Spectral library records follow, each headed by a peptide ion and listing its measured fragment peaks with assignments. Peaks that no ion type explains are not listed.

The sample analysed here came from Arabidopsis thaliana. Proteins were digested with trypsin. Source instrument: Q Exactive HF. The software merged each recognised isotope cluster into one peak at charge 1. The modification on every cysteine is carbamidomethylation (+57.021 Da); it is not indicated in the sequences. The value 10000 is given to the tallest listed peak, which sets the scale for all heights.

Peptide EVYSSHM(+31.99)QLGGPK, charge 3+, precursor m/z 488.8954
{102.055, 243} "a1";
{110.072, 457} "H immonium";
{129.102, 718} "y1-H2O";
{136.076, 7583} "Y immonium";
{147.113, 206} "y1";
{201.123, 2837} "a2";
{211.109, 567} "b2-H2O";
{223.107, 660} "internal YS-CO";
{225.099, 468} "internal SH";
{226.154, 206} "y2-H2O";
{229.119, 527} "b2";
{233.092, 106} "internal YS-H2O";
{244.166, 602} "y2";
{251.102, 227} "internal YS";
{301.187, 429} "y3";
{312.130, 131} "internal SSH";
{358.208, 1179} "y4";
{374.170, 107} "b3-H2O";
{471.293, 439} "y5";
{599.349, 404} "y6";
{762.380, 1871} "y7";
{899.439, 5820} "y8";
{968.457, 648} "y9-H2O";
{986.471, 4829} "y9";
{1055.490, 1084} "y10-H2O";
{1073.504, 9961} "y10";
{1218.551, 1113} "y11-H2O";
{1236.567, 10000} "y11";
{1335.630, 204} "y12"
Confidence: 0.90